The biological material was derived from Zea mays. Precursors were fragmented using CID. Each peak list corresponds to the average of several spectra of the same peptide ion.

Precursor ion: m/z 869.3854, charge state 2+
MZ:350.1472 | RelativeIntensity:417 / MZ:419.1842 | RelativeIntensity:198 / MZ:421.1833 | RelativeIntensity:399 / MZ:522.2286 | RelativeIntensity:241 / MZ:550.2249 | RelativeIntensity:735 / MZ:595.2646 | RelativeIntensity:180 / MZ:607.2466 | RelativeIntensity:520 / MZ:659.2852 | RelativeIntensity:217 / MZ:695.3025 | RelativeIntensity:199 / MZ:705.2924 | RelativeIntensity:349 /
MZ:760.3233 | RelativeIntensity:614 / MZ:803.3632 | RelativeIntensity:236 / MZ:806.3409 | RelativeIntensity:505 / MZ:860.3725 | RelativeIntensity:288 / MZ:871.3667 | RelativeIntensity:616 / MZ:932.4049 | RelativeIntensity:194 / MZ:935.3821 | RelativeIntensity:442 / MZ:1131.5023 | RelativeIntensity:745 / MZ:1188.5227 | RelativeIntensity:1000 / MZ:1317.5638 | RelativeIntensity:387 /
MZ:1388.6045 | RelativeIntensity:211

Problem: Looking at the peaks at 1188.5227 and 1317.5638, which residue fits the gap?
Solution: The gap equals 129.0411 and corresponds to glutamate (E), which has a residue mass of 129.0426.

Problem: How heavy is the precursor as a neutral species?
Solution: With 1.00728 as the proton mass, (m/z − 1.00728) × 2 = 1736.756 Da.

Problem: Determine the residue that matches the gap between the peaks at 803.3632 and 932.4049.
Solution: That is a gap of 129.0417, so it matches glutamate (E) (residue mass 129.0426).

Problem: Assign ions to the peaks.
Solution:
1188.5227: y11
1131.5023: y10
550.2249: b5
760.3233: y14(2+)
607.2466: b6
806.3409: y7
935.3821: y8
350.1472: b3
421.1833: b4
1317.5638: y12
705.2924: y6
860.3725: p-H2O(2+)
522.2286: a5
803.3632: b8
659.2852: y12(2+)
1388.6045: y13
932.4049: b9

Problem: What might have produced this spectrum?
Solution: {"FAMAEGPVETGEENEK": "firm"}

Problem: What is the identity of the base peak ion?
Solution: mz=1188.5227; ion=y11; description=the last 11 residues (GPVETGEENEK), charge 1+

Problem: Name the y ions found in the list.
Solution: y6, y7, y8, y10, y11, y12, y13 and y14.